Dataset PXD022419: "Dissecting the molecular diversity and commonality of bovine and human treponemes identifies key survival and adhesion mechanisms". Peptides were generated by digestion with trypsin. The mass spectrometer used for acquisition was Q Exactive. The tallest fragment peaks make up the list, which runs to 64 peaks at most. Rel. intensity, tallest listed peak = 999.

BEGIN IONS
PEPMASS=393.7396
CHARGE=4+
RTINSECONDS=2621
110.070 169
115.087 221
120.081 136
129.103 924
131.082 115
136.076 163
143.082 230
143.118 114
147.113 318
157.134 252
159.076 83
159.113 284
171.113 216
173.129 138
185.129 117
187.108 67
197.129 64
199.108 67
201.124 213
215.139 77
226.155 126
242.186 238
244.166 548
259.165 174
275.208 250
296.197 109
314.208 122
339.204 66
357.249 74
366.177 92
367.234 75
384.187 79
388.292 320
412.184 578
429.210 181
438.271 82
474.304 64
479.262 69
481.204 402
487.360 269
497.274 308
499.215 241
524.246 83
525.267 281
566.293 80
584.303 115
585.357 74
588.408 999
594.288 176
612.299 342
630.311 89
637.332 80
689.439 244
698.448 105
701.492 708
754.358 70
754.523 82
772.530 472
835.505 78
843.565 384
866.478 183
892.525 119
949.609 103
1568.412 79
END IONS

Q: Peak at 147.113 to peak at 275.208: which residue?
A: The distance between the peaks is 128.095, which fits the residue mass of lysine (K), 128.095.

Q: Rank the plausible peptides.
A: {"EGKDISVAALTVLKK": "99%"}

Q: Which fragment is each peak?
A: 129.103 is y1-H2O, 147.113 is y1, 159.076 is a2, 275.208 is y2, 388.292 is y3, 412.184 is b4-H2O, 487.360 is y4, 525.267 is b5-H2O, 588.408 is y5, 612.299 is b6-H2O, 630.311 is b6, 701.492 is y6, 754.523 is y7-H2O, 772.530 is y7, 843.565 is y8
Likely co-fragmented peptide: LSLHDAISVPK (3+), giving 201.124 is b2, 244.166 is y2, 314.208 is b3, 566.293 is b5, 637.332 is b6, 866.478 is y8